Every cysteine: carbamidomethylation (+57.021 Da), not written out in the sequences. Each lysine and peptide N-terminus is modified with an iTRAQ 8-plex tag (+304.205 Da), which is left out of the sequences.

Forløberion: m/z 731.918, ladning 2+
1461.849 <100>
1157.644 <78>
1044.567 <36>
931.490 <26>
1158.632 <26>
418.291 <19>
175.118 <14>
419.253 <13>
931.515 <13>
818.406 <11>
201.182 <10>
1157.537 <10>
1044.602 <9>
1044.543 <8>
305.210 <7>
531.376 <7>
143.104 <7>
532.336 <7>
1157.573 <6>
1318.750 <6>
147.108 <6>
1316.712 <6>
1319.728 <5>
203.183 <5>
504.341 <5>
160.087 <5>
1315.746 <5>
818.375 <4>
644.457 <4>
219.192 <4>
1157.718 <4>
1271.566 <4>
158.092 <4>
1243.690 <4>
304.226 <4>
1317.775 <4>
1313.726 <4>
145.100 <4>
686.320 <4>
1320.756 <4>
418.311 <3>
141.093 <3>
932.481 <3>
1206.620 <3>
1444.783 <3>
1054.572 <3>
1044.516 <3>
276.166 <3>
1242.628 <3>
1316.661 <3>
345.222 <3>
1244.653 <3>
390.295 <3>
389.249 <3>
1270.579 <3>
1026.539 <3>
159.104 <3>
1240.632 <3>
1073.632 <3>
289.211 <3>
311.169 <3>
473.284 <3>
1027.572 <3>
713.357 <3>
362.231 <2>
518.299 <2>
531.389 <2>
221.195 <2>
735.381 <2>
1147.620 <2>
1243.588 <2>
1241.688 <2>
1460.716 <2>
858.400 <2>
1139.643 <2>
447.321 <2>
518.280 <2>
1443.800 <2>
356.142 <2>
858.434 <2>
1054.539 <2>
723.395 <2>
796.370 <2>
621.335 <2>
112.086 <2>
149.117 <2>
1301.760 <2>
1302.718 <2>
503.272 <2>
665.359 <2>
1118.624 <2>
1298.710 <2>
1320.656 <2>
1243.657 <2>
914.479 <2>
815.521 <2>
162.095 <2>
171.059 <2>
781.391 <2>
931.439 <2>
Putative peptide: NLPVNFEVAR (99%)
Theoretical neutral mass: 1461.8247 Da; Bonds covered: 6 of 9; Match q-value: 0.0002; Protein match: Double-stranded RNA-binding protein Staufen homolog 1 (Stau1, Q9Z108); Position in protein: 109-118; Organism: Mus musculus; Measured neutral mass: 1461.821 Da; Order not shown by the fragments: P3-V4, F6-E7, V8-A9
Labelled peaks: 1044.57 -> y(9) | 931.49 -> y(8) | 175.12 -> y(1) | 419.25 -> b(1) | 305.21 -> cleaved tag | 532.34 -> b(2) | 504.34 -> a(2) | 158.09 -> y(1)-17 | 345.22 -> y(3) | 311.17 -> y(5)^2+ | 1027.57 -> y(9)-17 | 735.38 -> y(6) | 723.40 -> parent-17^2+ | 621.34 -> y(5) | 112.09 -> imm R-17 | 1118.62 -> b(7) | 914.48 -> y(8)-17

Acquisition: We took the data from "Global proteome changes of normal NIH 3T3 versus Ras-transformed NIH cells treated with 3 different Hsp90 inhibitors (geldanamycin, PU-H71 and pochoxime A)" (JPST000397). The specimen is from Mus musculus. Recorded for this sample: material: cultured fibroblast cells; time: 24 h treatment; medium: DMEM with 10% fetal bovine serum; mixed in run: normal NIH-3T3 and Ras-transformed NIH-3T3 cells treated with vehicle (DMSO), geldanamycin, PU-H71 or pochoxime A. Digestion was done with trypsin. For these measurements the instrument was TripleTOF 5600.